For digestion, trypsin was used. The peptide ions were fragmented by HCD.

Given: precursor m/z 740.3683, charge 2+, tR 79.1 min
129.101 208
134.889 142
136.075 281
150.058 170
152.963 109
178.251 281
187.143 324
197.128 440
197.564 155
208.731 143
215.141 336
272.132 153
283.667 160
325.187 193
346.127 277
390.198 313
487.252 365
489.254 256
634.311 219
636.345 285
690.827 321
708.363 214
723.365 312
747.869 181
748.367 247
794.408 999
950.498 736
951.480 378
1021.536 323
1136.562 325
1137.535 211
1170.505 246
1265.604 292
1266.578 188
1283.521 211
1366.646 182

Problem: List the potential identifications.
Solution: ITEDAGVSAFVNEK (0.99)

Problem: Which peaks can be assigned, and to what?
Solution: y3 at 390.20, y5 at 636.35, y7 at 794.41, y9 at 950.50, y10 at 1021.54, y11 at 1136.56, y12 at 1265.60, y13 at 1366.65, b2 at 215.14, b2-H2O at 197.13, a2 at 187.14, internal TED at 346.13